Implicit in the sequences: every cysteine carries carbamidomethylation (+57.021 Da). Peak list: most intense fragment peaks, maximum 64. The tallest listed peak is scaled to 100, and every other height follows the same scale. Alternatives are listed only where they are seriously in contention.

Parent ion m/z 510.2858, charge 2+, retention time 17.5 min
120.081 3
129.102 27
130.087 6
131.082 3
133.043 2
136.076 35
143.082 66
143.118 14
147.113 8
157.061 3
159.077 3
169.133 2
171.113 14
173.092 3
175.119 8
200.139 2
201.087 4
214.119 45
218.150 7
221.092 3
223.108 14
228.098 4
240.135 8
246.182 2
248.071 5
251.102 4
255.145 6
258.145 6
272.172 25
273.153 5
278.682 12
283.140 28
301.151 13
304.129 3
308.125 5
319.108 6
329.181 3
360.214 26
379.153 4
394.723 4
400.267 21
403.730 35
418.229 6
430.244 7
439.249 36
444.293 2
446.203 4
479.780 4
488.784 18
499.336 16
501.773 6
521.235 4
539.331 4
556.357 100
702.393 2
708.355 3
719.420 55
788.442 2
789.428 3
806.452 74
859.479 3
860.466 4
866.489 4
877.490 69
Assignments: 175.119 -> y1 +R; 272.172 -> y2 +P; 400.267 -> y3 +K; 499.336 -> y4 +V; 556.357 -> y5 +G; 278.682 -> y5++; 719.420 -> y6 +Y; 360.214 -> y6++; 806.452 -> y7 +S; 403.730 -> y7++; 877.490 -> y8 +A; 439.249 -> y8++; 143.082 -> b1 +[Carbamyl]-V; 214.119 -> b2 +A; 301.151 -> b3 +S; 521.235 -> b5 +YG; 255.145 -> y2-NH3; 539.331 -> y5-NH3; 702.393 -> y6-NH3; 788.442 -> y7-H2O; 789.428 -> y7-NH3; 394.723 -> y7-H2O++; 859.479 -> y8-H2O; 860.466 -> y8-NH3; 430.244 -> y8-H2O++; 283.140 -> b3-H2O; 446.203 -> b4-H2O; 273.153 -> a3; 501.773 -> prec-NH3++; 131.082 -> int AS-CO; 159.077 -> int AS; 221.092 -> int YG; 223.108 -> int SY-CO; 251.102 -> int SY; 308.125 -> int SYG; 136.076 -> imm Y
ID: [Carbamyl]-VASYGVKPR (90%)
Elemental formula: C45H74N14O13 | Bonds covered: 8 of 8 | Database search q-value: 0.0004 | Measured neutral mass: 1018.557 Da | Order taken from the database: none

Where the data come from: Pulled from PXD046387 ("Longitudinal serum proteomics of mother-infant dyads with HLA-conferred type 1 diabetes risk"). The specimen is from Homo sapiens. Sample details: material: serum; clinical group: HLA-conferred type 1 diabetes risk; time: time of delivery. Peptides were generated by digestion with trypsin. Peptides were fragmented with HCD and the spectra were recorded on Q Exactive HF.